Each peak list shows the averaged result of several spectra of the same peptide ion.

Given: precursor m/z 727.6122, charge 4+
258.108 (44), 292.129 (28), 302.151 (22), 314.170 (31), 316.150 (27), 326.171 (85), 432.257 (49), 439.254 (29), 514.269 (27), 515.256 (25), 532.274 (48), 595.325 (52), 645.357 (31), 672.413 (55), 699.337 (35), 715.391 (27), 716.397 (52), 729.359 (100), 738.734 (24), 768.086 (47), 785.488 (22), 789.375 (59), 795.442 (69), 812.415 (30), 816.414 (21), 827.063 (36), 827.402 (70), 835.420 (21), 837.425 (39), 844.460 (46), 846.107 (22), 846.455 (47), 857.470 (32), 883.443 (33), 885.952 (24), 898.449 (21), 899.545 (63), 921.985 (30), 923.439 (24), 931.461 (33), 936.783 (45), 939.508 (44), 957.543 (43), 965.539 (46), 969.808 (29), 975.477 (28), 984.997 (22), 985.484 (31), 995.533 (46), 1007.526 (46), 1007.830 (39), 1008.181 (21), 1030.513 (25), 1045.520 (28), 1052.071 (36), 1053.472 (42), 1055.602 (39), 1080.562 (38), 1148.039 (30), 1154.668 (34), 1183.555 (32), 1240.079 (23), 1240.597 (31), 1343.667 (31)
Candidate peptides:
1) VDTLLATEDRHFYEHDGISLYSIGR: 99%
Molecular formula: C129H195N35O42
Calculated mass: 2906.4199 Da
Bond coverage: 12 of 24
Order taken from the database: T7-D9, R10-H15, G17-I18, S19-L20, S22-R25
Interpreted peaks:
258.108 (44) <none>, 292.129 (28) <none>, 302.151 (22) <none>, 314.170 (31) <none>, 316.150 (27) <b3+>, 326.171 (85) <none>, 432.257 (49) <y4+>, 439.254 (29) <none>, 514.269 (27) <none>, 515.256 (25) <none>, 532.274 (48) <y10-NH3++>, 595.325 (52) <y5+>, 645.357 (31) <none>, 672.413 (55) <none>, 699.337 (35) <none>, 715.391 (27) <none>, 716.397 (52) <none>, 729.359 (100) <none>, 738.734 (24) <none>, 768.086 (47) <none>, 785.488 (22) <none>, 789.375 (59) <y20+++>, 795.442 (69) <y7+>, 812.415 (30) <none>, 816.414 (21) <none>, 827.063 (36) <y21+++>, 827.402 (70) <y21+++ M+1>, 835.420 (21) <none>, 837.425 (39) <none>, 844.460 (46) <none>, 846.107 (22) <none>, 846.455 (47) <none>, 857.470 (32) <none>, 883.443 (33) <none>, 885.952 (24) <none>, 898.449 (21) <y23+++>, 899.545 (63) <none>, 921.985 (30) <none>, 923.439 (24) <none>, 931.461 (33) <none>, 936.783 (45) <y24+++>, 939.508 (44) <none>, 957.543 (43) <none>, 965.539 (46) <y9+>, 969.808 (29) <parent+++>, 975.477 (28) <y16++>, 984.997 (22) <none>, 985.484 (31) <none>, 995.533 (46) <none>, 1007.526 (46) <none>, 1007.830 (39) <none>, 1008.181 (21) <none>, 1030.513 (25) <none>, 1045.520 (28) <none>, 1052.071 (36) <none>, 1053.472 (42) <none>, 1055.602 (39) <none>, 1080.562 (38) <y10+>, 1148.039 (30) <y19++>, 1154.668 (34) <none>, 1183.555 (32) <y20++>, 1240.079 (23) <y21++>, 1240.597 (31) <y21++ M+1>, 1343.667 (31) <none>

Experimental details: The specimen is from Escherichia coli. Fragmentation = HCD.